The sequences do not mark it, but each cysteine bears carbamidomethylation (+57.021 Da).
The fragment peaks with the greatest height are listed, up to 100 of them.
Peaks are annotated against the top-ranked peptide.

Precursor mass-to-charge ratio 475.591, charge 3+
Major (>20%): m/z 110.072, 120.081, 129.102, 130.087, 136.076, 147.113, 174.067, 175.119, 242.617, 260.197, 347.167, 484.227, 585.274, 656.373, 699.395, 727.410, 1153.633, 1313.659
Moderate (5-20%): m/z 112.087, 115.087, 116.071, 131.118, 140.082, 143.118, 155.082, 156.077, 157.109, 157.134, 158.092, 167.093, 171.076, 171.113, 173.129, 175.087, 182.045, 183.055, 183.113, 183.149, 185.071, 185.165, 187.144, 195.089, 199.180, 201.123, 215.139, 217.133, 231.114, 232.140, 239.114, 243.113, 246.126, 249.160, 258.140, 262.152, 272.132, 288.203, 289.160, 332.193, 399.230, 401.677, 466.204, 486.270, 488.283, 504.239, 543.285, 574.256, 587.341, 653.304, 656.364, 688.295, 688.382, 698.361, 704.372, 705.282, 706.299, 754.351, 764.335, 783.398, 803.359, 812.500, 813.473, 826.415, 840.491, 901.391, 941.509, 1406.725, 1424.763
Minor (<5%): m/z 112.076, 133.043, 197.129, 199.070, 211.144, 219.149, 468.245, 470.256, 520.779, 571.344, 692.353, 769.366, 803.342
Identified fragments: y1 +R = 175.119, y3 +GD = 347.167, y4 +H = 484.227, y4++ = 242.617, y5 +T = 585.274, y6 +L = 698.361, y8 +GA = 826.415, y9++ +L = 470.256, b4 = 486.270, b6 +LG = 656.373, b7 +A = 727.410, b8 +L = 840.491, y1-H2O = 157.109, y1-NH3 = 158.092, y2-H2O = 272.132, a8 = 812.500, precursor = 1424.763, imm H = 110.072, imm R-NH3 = 112.087
Candidates: {"RLESLGALTHGDR": "99%"}
Elemental formula: C59H101N21O20
Calculated monoisotopic mass: 1423.7532 Da
Backbone bonds with an ion: 8 of 12
Measured neutral mass: 1423.751 Da
Order taken from the database: R1-S4, G11-D12

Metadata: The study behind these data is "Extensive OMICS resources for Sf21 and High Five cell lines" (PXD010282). The study's record names Spodoptera frugiperda and Trichoplusia ni. Digestion: trypsin. Processing: isotope clusters collapsed and converted to charge 1; other peaks left as measured.